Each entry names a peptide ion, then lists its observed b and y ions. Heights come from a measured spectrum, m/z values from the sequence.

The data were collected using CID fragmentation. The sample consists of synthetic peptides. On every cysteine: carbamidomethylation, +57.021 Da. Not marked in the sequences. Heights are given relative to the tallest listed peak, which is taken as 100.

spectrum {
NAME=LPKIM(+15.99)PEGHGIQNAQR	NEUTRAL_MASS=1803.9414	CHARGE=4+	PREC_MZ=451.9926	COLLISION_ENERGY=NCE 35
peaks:
[300.183,2] [b5++]
[303.178,2] [y2]
[374.215,2] [y3]
[397.218,2] [b11+++]
[402.871,2] [y11+++]
[439.904,5] [b12+++]
[477.919,2] [b13+++]
[488.258,2] [y4]
[490.755,2] [y9++]
[501.598,1] [b14+++]
[510.271,2] [b9++]
[532.275,3] [y14+++]
[538.781,3] [b10++]
[564.626,100] [y15+++]
[595.324,3] [b11++]
[603.802,10] [y11++]
[616.316,3] [y5]
[659.353,2] [b12++]
[716.374,2] [b13++]
[733.862,2] [y13++]
}

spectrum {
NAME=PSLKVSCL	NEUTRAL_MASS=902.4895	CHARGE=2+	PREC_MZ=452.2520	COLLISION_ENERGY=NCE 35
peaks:
[132.102,4] [y1]
[185.092,20] [b2]
[263.173,1] [b5++]
[292.133,27] [y2]
[298.176,11] [b3]
[306.689,2] [b6++]
[360.210,2] [y6++]
[379.165,22] [y3]
[386.705,100] [b7++]
[403.726,3] [y7++]
[426.271,23] [b4]
[478.233,9] [y4]
[525.340,24] [b5]
[606.328,29] [y5]
[612.372,19] [b6]
[719.412,78] [y6]
[772.402,26] [b7]
[806.444,60] [y7]
}

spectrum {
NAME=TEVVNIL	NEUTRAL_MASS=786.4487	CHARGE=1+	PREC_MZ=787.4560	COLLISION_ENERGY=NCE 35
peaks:
[330.166,4] [b3]
[359.229,2] [y3]
[429.234,4] [b4]
[458.297,4] [y4]
[543.277,9] [b5]
[557.366,14] [y5]
[656.361,100] [b6]
}